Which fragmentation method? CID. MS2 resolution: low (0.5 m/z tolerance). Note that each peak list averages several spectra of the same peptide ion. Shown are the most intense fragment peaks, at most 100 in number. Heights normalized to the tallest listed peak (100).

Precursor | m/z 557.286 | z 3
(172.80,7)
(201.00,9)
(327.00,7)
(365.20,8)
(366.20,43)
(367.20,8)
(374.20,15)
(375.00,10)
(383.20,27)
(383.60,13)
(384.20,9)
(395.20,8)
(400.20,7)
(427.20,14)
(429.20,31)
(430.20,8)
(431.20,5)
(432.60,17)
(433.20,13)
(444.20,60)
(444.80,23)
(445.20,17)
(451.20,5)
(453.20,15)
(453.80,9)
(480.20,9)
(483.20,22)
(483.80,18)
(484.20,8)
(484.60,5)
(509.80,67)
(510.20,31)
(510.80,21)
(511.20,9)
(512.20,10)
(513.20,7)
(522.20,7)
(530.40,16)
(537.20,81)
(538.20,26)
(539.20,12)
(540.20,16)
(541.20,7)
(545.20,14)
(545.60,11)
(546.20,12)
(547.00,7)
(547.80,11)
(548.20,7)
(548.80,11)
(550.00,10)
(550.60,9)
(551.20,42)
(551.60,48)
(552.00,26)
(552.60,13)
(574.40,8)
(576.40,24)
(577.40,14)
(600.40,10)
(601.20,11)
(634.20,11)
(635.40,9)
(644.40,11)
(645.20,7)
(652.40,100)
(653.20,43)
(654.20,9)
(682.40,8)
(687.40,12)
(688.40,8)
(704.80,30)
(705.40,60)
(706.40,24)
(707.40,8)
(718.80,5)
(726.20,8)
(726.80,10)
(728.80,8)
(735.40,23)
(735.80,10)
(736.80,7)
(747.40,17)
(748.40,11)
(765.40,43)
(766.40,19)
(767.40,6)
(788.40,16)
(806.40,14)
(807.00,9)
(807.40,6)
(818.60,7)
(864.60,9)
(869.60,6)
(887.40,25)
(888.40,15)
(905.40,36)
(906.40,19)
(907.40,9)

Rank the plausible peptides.
#1 SLEDIFTVLDGNPIH	secure

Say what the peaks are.
  652.40 y6+
  537.20 y5+
  509.80 b9++
  444.20 b8-H2O++
  705.40 b6+
  551.60 precursor-H2O+++
  765.40 y7+
  366.20 y3+
  905.40 b8+
  383.20 y7++
  538.20 y5+ 13C
  706.40 b6+ 13C
  735.40 y13++
  483.20 y9++
  766.40 y7+ 13C
  906.40 b8+ 13C
  453.20 b8++
  427.20 b4-H2O+
  806.40 b7+
  480.20 y4+
  201.00 b2+
  367.20 y3+ 13C

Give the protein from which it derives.
Carnitine O-palmitoyltransferase 2, mitochondrial (cpt2, Q5U3U3), residues 655 to 669.